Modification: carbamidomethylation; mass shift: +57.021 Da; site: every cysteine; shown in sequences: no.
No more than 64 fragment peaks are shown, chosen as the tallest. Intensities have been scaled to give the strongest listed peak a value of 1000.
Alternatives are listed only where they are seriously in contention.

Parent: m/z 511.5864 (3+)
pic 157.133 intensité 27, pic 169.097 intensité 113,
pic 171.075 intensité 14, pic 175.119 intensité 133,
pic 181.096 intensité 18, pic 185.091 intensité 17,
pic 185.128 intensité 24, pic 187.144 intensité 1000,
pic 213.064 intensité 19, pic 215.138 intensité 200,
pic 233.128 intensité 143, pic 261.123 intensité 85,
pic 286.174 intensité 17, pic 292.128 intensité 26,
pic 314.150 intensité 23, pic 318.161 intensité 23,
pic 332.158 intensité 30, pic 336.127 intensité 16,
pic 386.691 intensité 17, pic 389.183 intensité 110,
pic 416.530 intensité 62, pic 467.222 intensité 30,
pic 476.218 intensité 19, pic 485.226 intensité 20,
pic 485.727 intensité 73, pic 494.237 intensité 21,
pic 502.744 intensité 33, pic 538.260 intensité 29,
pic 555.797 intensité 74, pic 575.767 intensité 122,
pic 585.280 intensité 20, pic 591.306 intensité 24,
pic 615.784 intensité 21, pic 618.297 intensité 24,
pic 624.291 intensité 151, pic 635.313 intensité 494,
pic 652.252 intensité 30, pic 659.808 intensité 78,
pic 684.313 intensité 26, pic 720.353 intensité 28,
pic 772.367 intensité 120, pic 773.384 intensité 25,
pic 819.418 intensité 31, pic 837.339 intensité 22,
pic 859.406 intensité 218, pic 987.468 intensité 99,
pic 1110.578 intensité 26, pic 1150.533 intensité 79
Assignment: TIAPYQSHPAYER
Confidence in the match: 99%
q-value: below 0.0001; Protein: Alpha-1,6-rhamnosyltransferase MigA (migA, Q9I5M1); Residues: 237-249; Measured neutral mass: 1531.737 Da; Order taken from the database: T1-I2, Y11-E12
Annotation: int. IA-CO (157.133), int. AP (169.097), y1 (175.119), int. IA (185.128), a2 (187.144), b2 (215.138), y4-NH3++ (261.123), b3 (286.174), int. YQ (292.128), y5++ (318.161), int. APY (332.158), y6++ (386.691), int. PYQ (389.183), y10+++ (416.530), y3 (467.222), y8-H2O++ (485.226), y8-NH3++ (485.727), y8++ (494.237), y4 (538.260), y9++ (575.767), y10-NH3++ (615.784), y5-NH3 (618.297), y10++ (624.291), y5 (635.313), y11++ (659.808), y6 (772.367), y7 (859.406), y8 (987.468), y9 (1150.533)

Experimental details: Taxonomy: Pseudomonas aeruginosa PAO1. Conditions of this sample: material: cells; medium: M9 minimal medium; time: 16 h (mid-log phase). Protease used: trypsin. Which instrument? Q Exactive.